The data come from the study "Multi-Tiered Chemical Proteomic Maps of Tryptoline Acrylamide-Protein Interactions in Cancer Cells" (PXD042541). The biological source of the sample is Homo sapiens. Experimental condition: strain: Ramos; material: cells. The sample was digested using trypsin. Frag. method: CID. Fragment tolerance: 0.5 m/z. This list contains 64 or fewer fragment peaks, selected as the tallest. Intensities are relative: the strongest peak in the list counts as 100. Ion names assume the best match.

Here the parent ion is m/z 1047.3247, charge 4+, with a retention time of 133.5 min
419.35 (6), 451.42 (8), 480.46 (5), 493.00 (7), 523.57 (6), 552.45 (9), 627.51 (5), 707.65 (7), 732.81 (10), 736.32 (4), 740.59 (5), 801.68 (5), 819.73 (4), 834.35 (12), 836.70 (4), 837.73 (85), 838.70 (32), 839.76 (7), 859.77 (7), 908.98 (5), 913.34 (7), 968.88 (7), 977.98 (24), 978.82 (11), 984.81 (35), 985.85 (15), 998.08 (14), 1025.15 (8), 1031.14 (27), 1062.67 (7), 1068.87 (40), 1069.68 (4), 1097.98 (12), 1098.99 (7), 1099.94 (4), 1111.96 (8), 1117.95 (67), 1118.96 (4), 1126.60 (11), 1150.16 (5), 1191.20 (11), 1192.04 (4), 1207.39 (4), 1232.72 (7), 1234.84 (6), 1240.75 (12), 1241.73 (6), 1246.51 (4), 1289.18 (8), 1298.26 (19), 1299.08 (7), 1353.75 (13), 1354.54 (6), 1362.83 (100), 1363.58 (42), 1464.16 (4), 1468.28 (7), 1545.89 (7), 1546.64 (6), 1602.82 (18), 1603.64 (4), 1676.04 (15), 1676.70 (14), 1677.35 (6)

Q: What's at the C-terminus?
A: Lysine, written K.

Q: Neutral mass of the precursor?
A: In daltons, 4185.270, from (m/z − 1.00728) × 4.

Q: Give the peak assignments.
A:
- y1, 451.42
- y6^2, 493.00
- b6^2, 523.57
- y2, 552.45
- b10^2, 707.65
- y11^2, 732.81
- b11^2, 736.32
- y4, 740.59
- y5-H2O, 819.73
- b13^2, 834.35
- y5, 837.73
- y5 isotope, 838.70
- b15^2, 913.34
- b16^2, 977.98
- y6, 984.81
- y6 isotope, 985.85
- y17^2, 1068.87
- y7, 1097.98
- y7 isotope, 1098.99
- b19^2, 1126.60
- y11, 1464.16

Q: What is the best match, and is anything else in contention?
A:
#1 NQQLK[TMTpro]EPEAAGPVGTEPTVETLEPLGVLFPSTTK[TMTpro], probability 99%